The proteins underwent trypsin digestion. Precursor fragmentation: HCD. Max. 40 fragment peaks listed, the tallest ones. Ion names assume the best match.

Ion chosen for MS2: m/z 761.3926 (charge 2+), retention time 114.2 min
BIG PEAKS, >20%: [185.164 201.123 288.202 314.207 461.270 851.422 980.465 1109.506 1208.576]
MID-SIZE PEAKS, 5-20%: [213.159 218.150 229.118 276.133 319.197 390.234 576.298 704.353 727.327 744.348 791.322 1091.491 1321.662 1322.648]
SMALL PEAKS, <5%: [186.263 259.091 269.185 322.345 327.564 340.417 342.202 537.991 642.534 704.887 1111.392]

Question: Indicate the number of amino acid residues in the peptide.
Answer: A total of 14 residues.

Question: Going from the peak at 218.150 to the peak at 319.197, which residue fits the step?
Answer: The spacing comes out at 101.047. That corresponds to threonine (T), residue mass 101.048.

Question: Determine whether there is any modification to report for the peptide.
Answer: Nope.

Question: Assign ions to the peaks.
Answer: {"218.150": "y_2", "319.197": "y_3", "390.234": "y_4", "461.270": "y_5", "576.298": "y_6", "704.353": "y_7", "851.422": "y_8", "980.465": "y_9", "1109.506": "y_10", "1208.576": "y_11", "1321.662": "y_12", "201.123": "b_2", "314.207": "b_3", "1091.491": "y_10-H2O", "185.164": "int(VL-CO)", "213.159": "int(VL)", "229.118": "int(VE)", "259.091": "int(EE)", "276.133": "int(FQ)", "342.202": "int(LVE)"}

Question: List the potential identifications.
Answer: TVLVEEFQDAATAK
ID confidence: almost certain

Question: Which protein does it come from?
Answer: inorganic diphosphatase (ppa, Q8KE67), residues 109 to 122.

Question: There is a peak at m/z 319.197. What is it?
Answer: Ion: y_3. m/z: 319.197. Corresponds to the last 3 residues (TAK), charge 1+.

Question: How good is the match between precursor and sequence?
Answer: The mass error is -1.0 ppm, as the calculated m/z is 761.3934.